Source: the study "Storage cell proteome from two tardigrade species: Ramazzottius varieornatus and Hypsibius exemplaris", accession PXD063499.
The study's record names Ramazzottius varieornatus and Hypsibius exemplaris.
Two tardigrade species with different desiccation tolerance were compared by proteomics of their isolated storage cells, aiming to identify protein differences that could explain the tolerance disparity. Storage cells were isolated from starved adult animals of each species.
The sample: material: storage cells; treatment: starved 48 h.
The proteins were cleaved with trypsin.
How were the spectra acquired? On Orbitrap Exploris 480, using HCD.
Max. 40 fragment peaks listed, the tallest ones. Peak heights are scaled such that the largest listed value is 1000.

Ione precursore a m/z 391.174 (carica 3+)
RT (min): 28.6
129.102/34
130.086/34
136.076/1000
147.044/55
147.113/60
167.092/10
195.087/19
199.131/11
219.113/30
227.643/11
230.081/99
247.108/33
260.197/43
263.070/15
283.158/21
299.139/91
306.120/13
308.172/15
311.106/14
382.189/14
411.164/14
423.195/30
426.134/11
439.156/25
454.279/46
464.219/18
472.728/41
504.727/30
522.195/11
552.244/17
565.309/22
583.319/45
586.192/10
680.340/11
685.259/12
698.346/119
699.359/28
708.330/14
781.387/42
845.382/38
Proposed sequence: YYM[Oxidation]DEGHLK [secure, 99%]
Modifications: oxidation on M3; Chemical formula: C52H74N12O17S; Calculated monoisotopic mass: 1170.5016 Da; Backbone bonds with an ion: 8 of 8; From protein: SAHS3 (RvY_01561-1, A0A1D1UKM2); Position in protein: 97-105; Protein's organism: Ramazzottius varieornatus
Peak annotations: 147.113 (y1) | 260.197 (y2) | 199.131 (y3++) | 454.279 (y4) | 227.643 (y4++) | 583.319 (y5) | 698.346 (y6) | 845.382 (y7) | 423.195 (y7++) | 504.727 (y8++) | 129.102 (y1-H2O) | 130.086 (y1-NH3) | 565.309 (y5-H2O) | 283.158 (y5-H2O++) | 680.340 (y6-H2O) | 781.387 (y7-CH4SO) | 472.728 (y8-CH4SO++) | 299.139 (a2) | 167.092 (int GH-CO) | 195.087 (int GH) | 263.070 (int M[Oxidation]D) | 308.172 (int GHL) | 311.106 (int YM[Oxidation]) | 426.134 (int YM[Oxidation]D) | 439.156 (int DEGH) | 136.076 (immonium Y)